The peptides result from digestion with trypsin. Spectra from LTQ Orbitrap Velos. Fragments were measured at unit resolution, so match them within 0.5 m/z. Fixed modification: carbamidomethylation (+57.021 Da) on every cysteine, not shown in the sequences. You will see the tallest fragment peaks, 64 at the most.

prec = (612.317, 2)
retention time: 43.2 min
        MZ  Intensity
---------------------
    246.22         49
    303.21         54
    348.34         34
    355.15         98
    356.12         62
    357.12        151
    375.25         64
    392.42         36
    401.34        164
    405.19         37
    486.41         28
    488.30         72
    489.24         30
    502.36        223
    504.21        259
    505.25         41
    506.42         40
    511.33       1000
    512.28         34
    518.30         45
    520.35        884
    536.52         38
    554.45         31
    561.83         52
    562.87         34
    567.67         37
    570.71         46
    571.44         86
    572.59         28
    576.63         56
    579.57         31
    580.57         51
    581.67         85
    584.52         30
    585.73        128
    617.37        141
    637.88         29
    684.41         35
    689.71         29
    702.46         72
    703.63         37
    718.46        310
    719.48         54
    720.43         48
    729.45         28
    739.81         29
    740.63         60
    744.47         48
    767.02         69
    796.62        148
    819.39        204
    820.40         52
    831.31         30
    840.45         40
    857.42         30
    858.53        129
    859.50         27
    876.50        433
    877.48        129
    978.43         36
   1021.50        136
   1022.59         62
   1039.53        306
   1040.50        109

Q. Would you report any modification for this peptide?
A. No modifications to list.

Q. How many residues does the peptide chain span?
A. Number of residues: 11.

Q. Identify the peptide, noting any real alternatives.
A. ALYGTTLEEAR (99%)

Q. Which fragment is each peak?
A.
- y2, 246.22
- b3, 348.34
- y3, 375.25
- y7-18^2+, 401.34
- b4, 405.19
- b5-18, 488.30
- b5-18 iso1, 489.24
- y4, 504.21
- y4 iso1, 505.25
- y9-18^2+, 511.33
- y9^2+, 520.35
- y5, 617.37
- b7-18, 702.46
- b7-18 iso1, 703.63
- y6, 718.46
- y6 iso1, 719.48
- b7, 720.43
- y7, 819.39
- y7 iso1, 820.40
- y8-18, 858.53
- y8, 876.50
- y8 iso1, 877.48
- b9, 978.43
- y9-18, 1021.50
- y9, 1039.53
- y9 iso1, 1040.50

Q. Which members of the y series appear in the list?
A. y2, y3, y4, y5, y6, y7, y8 and y9.

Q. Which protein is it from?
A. Membrane metalloendopeptidase like 1 (MMEL1, A0A8V0Z4I5), residues 404 to 414.

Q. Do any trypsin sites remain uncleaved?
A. No missed cleavages.

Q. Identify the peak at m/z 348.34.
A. The signal at m/z 348.34 corresponds to b3, namely the first 3 residues (ALY), charge 1+.